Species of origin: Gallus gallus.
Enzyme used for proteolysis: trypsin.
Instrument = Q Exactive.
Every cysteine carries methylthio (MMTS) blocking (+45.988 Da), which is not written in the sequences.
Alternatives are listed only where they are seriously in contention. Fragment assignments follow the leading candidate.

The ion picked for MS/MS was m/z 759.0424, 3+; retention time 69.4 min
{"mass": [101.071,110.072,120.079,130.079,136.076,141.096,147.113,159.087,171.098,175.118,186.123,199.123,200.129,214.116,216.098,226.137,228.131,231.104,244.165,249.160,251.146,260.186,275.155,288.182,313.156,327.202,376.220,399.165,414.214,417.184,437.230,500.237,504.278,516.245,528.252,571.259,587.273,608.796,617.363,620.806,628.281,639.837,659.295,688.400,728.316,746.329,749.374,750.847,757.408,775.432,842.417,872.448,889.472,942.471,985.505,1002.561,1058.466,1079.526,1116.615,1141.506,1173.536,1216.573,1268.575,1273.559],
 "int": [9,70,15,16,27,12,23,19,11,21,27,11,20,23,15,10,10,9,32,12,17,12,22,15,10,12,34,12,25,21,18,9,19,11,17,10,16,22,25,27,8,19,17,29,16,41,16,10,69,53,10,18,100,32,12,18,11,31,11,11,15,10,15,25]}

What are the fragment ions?
y1 +K at 147.113, y4 +TGA at 376.220, y5 +Q at 504.278, y6 +L at 617.363, y7 +A at 688.400, y8 +S at 775.432, y9 +N at 889.472, y10 +I at 1002.561, y11 +N at 1116.615, b3 +YIH at 414.214, b4 +N at 528.252, b5 +M at 659.295, b6 +S at 746.329, b10 at 1058.466, b12 +TN at 1273.559, b14^2 +IN at 750.847, y9-17 at 872.448, b6-18 at 728.316, b11-18 at 1141.506, b11-18^2 at 571.259, b12-18^2 at 628.281, a2 at 249.160, int(TN) at 216.098, int(MSPT) at 417.184, Q immonium at 101.071, H immonium at 110.072, Y immonium at 136.076

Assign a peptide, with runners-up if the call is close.
YIHNMSPTGGTNINSALQTGAK
Confidence: high, 99%